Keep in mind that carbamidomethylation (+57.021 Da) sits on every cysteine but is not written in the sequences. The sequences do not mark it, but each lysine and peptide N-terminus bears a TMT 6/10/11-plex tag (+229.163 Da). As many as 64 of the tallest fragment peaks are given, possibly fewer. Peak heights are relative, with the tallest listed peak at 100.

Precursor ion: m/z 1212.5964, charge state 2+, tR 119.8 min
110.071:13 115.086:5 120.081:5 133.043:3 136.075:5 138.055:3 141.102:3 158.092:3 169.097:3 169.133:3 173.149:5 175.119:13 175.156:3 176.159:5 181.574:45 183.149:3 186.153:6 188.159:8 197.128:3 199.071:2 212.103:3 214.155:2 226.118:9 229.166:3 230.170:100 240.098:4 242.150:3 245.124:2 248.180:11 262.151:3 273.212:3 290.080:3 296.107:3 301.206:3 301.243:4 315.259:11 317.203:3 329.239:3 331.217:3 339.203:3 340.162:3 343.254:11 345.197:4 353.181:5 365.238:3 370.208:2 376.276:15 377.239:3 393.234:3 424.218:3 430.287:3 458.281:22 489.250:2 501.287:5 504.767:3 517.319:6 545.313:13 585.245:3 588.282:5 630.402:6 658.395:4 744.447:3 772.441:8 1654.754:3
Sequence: LDSLNPQLQQLACECYSR
How sure: probable
Elemental formula: C99[13C]4H167N28[15N]O34S2 | Monoisotopic mass: 2423.1776 Da | Share of listed intensity explained: 50% | Bond coverage: 8 of 17 | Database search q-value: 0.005 | From protein: Proline-, glutamic acid- and leucine-rich protein 1 (Pelp1, Q9DBD5) | Residues: 225-242 | Species: Mus musculus | Residues the ladder does not order: P6-E14, C15-Y16
Explained peaks:
  230.170 whole tag
  458.281 b2
  545.313 b3
  175.119 y1
  315.259 a1
  343.254 b1
  772.441 b5
  630.402 a4
  517.319 a3
  136.075 imm. Y
  658.395 b4
  430.287 a2
  585.245 y4
  339.203 int(PQL)
  158.092 y1-NH3
  133.043 imm. C(cam)
  262.151 y2
  340.162 int(NPQ)
  744.447 a5
  245.124 y2-NH3
  370.208 int(QLQ)

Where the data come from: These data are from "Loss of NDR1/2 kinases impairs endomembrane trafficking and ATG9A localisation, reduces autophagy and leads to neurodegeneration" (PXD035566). The sample under study is from Mus musculus. Experimental condition: strain: C57BL/6J background; material: hippocampus; time: postnatal day 20; extract: total proteome (phospho-enrichment flow-through), high-pH reversed-phase fraction; tmt mix: 5 control and 5 Ndr1/2 double knockout hippocampi; fraction: high-pH fraction 4. Peptides were generated by digestion with trypsin. The peptide ions were fragmented by HCD; the mass spectrometer was Orbitrap Eclipse.